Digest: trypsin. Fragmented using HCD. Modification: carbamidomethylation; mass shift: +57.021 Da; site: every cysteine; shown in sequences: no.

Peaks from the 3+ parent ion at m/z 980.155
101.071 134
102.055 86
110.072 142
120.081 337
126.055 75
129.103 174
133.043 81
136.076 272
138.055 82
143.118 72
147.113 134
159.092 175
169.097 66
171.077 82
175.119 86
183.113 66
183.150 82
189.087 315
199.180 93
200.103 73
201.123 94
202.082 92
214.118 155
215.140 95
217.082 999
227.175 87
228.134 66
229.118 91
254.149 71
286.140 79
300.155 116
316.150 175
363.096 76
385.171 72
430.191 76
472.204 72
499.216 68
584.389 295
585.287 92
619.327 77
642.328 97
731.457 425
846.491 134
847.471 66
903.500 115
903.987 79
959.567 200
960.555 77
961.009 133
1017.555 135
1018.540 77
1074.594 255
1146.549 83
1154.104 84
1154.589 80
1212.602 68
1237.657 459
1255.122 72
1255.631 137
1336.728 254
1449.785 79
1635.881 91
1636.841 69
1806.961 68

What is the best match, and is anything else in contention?
SEVNSDCLLDGLDALVYDLDFPALRK [99%]

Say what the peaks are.
immonium E (102.055); immonium F (120.081); y1-18 (129.103); immonium C(cam) (133.043); immonium Y (136.076); y1 (147.113); int. PA (169.097); a2 (189.087); int. LL-28 (199.180); int. EV-28 (201.123); int. NS (202.082); int. VN (214.118); b2 (217.082); int. LL (227.175); int. EV (229.118); int. LDG (286.140); int. LDA (300.155); b3 (316.150); int. SDC (363.096); b4 (430.191); b5-18 (499.216); y5 (584.389); y10(2+) (619.327); y6 (731.457); y7 (846.491); y16(2+) (903.500); y8 (959.567); y17(2+) (961.009); y18(2+) (1017.555); y9 (1074.594); y20(2+) (1154.104); y10 (1237.657); y22(2+) (1255.122); y22(2+)+i (1255.631); y11 (1336.728); y14 (1635.881)